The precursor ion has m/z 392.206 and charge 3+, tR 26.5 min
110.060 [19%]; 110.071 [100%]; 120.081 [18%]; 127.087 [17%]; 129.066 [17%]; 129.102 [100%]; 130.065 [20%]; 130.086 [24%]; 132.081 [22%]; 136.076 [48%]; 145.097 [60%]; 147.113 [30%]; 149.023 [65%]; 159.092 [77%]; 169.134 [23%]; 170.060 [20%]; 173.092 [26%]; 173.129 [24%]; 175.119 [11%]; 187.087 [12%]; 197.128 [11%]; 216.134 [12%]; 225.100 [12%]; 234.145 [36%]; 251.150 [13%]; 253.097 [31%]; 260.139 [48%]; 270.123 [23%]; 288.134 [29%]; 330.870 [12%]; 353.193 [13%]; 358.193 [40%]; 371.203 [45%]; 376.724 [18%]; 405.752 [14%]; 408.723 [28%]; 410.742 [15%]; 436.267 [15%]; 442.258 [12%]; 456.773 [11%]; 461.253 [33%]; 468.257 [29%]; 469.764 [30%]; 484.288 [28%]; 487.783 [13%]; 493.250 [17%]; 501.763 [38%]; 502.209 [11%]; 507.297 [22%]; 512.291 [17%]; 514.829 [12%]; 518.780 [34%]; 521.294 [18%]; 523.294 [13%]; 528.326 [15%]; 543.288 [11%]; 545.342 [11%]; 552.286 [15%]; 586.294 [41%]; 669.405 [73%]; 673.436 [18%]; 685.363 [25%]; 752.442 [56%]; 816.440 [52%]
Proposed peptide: ATWM(ox)GKIHSK
Confidence: high
Modified residues: oxidation on M4 | Molecular formula: C52H83N15O14S | Intensity explained: 50% | Bonds covered: 8 of 9 | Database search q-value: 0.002 | Source protein: Xaa-Pro dipeptidase (PEPD, P12955) | Organism: Homo sapiens | Precursor neutral mass: 1173.596 Da
Peak labels: 147.113 = y1, 234.145 = y2, 371.203 = y3, 484.288 = y4, 669.405 = y6, 816.440 = y7, 408.723 = y7++, 501.763 = y8++, 552.286 = y9++, 173.092 = b2, 129.102 = y1-H2O, 130.086 = y1-NH3, 216.134 = y2-H2O, 353.193 = y3-H2O, 752.442 = y7-CH4SO, 376.724 = y7-CH4SO++, 469.764 = y8-CH4SO++, 493.250 = y8-NH3++, 145.097 = a2, 436.267 = int(GKIH), 110.071 = Imm-H, 159.092 = Imm-W

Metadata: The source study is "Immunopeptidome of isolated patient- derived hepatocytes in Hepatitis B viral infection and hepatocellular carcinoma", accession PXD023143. This one is from Homo sapiens. Sample details: extract: HLA-I bound peptides (immunoprecipitation). Measurement was carried out with no protease digestion. Data were collected with HCD fragmentation on Orbitrap Fusion Lumos.